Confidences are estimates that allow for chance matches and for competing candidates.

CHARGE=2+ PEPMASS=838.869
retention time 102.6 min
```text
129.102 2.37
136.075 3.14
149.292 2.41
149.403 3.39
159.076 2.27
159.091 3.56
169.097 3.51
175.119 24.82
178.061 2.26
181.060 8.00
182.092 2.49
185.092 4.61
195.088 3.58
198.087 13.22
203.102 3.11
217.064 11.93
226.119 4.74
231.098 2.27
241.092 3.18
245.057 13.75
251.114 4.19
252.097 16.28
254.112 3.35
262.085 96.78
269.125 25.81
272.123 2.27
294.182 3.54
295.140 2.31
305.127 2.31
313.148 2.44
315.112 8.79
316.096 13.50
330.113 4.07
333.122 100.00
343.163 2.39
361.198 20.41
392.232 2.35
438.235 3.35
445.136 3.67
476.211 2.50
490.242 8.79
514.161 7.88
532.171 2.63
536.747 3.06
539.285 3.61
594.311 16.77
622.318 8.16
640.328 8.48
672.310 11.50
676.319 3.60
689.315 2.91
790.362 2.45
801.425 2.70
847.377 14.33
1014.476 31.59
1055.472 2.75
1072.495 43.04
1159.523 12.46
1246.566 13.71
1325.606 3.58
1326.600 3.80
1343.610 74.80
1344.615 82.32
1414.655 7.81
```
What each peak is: 159.091 immonium W, 169.097 internal AP, 175.119 y1, 185.092 internal PS, 198.087 b2-CH4SO, 245.057 b2-NH3, 254.112 internal PSS-H2O, 262.085 b2, 269.125 b3-CH4SO, 272.123 internal PSS, 305.127 a3, 315.112 b3-H2O, 316.096 b3-NH3, 333.122 b3, 343.163 internal APSS, 361.198 y2, 490.242 y3, 676.319 y4, 790.362 y5, 847.377 y6, 1055.472 y8-H2O
Match: M[+15.9949]NAPSSPEGNWEWR (90%)
Explained intensity: 46%
Bond coverage: 8 of 13
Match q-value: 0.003

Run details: Sample details: organism: cyanobacterial consortium (Candidatus Phormidium alkaliphilum with heterotrophic bacteria); material: cell pellet; treatment: 13C-bicarbonate (2% 13C); setting: stirred photobioreactor, 16:8 h light:dark. The digestion used trypsin. Instrument: Q Exactive, HCD.